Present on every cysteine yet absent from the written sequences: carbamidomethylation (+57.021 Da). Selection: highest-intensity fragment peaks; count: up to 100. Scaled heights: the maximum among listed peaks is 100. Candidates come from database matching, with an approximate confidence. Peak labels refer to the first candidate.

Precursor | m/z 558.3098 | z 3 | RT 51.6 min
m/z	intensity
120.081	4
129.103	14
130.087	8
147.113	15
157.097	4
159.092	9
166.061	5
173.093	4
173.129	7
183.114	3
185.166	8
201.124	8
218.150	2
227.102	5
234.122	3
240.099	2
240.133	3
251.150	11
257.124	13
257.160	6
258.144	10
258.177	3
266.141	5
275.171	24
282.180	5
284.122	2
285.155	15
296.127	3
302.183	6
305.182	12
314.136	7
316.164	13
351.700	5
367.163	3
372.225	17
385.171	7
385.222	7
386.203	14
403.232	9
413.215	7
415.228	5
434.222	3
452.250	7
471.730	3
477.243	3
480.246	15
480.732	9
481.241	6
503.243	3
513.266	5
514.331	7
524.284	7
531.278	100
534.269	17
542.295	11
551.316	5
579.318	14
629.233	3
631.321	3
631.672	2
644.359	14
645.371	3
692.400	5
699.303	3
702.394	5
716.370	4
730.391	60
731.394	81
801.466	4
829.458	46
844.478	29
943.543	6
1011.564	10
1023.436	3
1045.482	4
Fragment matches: 147.113 -> y1; 218.150 -> y2; 305.182 -> y3; 434.222 -> y4; 531.278 -> y5; 266.141 -> y5++; 644.359 -> y6; 731.394 -> y7; 844.478 -> y8; 943.543 -> y9; 251.150 -> b2; 477.243 -> b4; 534.269 -> b5; 631.321 -> b6; 316.164 -> b6++; 730.391 -> b7; 829.458 -> b8; 415.228 -> b8++; 129.103 -> y1-H2O; 130.087 -> y1-NH3; 201.124 -> y2-NH3; 513.266 -> y5-H2O; 1011.564 -> b10-H2O; 702.394 -> a7; 801.466 -> a8; 227.102 -> internal PE; 284.122 -> internal PEG; 314.136 -> internal PES; 385.171 -> internal PESA; 480.246 -> internal PEGPV; 579.318 -> internal PEGPVV
Match: IHPEGPVVISIPESAK
Assignment confidence: confident, 99%
Precursor mass error: -7.2 ppm
Cleavages seen: 13 of 15
Taxon: Aspergillus oryzae
Neutral mass: 1671.908 Da
Termini: one end was not made by the enzyme
Order not fixed by the main ion series: I1-H2, P3-E4

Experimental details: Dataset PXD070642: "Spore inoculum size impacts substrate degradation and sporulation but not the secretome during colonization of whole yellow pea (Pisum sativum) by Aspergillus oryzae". The study covers Lathyrus oleraceus and Aspergillus oryzae RIB40. The study asks how spore inoculum size affects solid-state fermentation of whole yellow pea by Aspergillus oryzae, grown for 7 days. Aqueous extracts of colonized peas from different inoculum sizes were compared by secretome proteomics, alongside enzyme assays, colonization, biomass loss and sporulation. Conditions of this sample: material: aqueous extract of colonized pea; time: 7 days; medium: whole yellow pea (solid-state fermentation). Protein digestion was performed with trypsin. Spectrometer: Orbitrap Exploris 480.